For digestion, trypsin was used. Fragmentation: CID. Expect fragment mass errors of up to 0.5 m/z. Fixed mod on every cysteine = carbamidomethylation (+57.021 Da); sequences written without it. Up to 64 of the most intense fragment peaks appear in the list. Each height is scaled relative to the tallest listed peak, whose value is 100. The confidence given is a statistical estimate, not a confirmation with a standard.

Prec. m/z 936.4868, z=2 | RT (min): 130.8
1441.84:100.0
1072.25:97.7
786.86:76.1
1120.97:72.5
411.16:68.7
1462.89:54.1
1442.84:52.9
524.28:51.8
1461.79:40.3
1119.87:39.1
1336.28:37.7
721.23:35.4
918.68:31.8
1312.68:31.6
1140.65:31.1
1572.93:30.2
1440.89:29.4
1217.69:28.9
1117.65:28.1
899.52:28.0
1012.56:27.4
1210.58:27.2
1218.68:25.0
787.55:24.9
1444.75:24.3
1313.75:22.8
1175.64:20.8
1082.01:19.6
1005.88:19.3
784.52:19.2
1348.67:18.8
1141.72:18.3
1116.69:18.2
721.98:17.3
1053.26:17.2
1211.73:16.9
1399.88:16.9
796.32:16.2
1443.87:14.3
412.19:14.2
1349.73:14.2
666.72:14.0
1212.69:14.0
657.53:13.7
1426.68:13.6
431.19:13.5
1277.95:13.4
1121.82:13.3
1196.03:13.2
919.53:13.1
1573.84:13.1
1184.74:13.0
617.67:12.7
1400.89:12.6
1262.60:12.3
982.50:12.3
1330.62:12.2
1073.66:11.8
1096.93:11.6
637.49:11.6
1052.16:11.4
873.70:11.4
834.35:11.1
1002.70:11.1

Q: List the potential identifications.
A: EETLSTAQLDFLLPER(+10) 99%

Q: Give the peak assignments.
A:
411.16 y3
524.28 y4
1461.79 b13
1312.68 y11
1140.65 y9
899.52 y7
1012.56 y8
1444.75 b13-NH3
1313.75 y11 isotope
784.52 y6
1348.67 b12
1141.72 y9 isotope
1399.88 y12
412.19 y3 isotope
1349.73 b12 isotope
1400.89 y12 isotope
1330.62 b12-H2O
637.49 y5

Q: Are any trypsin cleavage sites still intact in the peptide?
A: Count: 0.

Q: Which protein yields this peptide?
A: Threonine--tRNA ligase (thrS, A6QHL6), residues 483 to 498.

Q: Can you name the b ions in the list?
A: b12 and b13.

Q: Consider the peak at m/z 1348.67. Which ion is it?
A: The ion observed at m/z 1348.67 is b12. It represents the first 12 residues (EETLSTAQLDFL), charge 1+.